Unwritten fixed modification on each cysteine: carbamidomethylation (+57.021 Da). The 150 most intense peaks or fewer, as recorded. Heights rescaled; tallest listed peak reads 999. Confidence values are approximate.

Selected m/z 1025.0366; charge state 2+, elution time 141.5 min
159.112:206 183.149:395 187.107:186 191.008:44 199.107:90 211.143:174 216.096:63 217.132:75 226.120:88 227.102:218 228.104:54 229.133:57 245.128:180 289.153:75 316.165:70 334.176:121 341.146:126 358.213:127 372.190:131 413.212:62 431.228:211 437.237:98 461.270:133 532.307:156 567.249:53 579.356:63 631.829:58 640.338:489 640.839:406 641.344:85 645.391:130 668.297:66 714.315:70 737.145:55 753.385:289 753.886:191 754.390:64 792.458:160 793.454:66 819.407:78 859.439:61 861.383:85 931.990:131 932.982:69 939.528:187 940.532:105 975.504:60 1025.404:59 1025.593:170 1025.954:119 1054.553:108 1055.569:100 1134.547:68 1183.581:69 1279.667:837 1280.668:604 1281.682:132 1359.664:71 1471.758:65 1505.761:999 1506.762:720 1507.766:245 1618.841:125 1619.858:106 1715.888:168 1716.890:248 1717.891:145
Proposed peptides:
1) SVFPLPEPQDFFLASQVK: 0.99
PTMs: none | Chemical formula: C98H145N21O27 | Calculated mass: 2048.0619 Da | Explained intensity: 84% | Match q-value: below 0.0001 | Organism: Homo sapiens
Annotation:
- y4, 461.270
- y5, 532.307
- y6, 645.391
- y7, 792.458
- y8, 939.528
- y9, 1054.553
- y11, 1279.667
- y11++, 640.338
- y13, 1505.761
- y13++, 753.385
- y14, 1618.841
- y15, 1715.888
- y16++, 931.990
- b2, 187.107
- b3, 334.176
- b4, 431.228
- y11-NH3++, 631.829
- b3-H2O, 316.165
- b4-H2O, 413.212
- a2, 159.112
- internal PL-CO, 183.149
- internal PE-CO, 199.107
- internal PL, 211.143
- internal SQ, 216.096
- internal FP-CO, 217.132
- internal PQ, 226.120
- internal PE, 227.102
- internal FP, 245.128
- internal PQD, 341.146
- internal FPL, 358.213
- internal PLPE, 437.237
- internal PE isotope, 228.104
- y11++ isotope, 640.839
- y11++ 2nd isotope, 641.344
- y13++ isotope, 753.886
- y13++ 2nd isotope, 754.390
- y8 isotope, 940.532
- y11 isotope, 1280.668
- y11 2nd isotope, 1281.682
- y13 isotope, 1506.762
- y13 2nd isotope, 1507.766
- y15 isotope, 1716.890
- y15 2nd isotope, 1717.891

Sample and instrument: Taxonomy: Homo sapiens. Sample details: material: retinal pigment epithelium, organelle-enriched fraction; clinical group: early AMD (Minnesota Grading System stage 2). The proteins had been digested by trypsin. Source instrument: Orbitrap Fusion Lumos.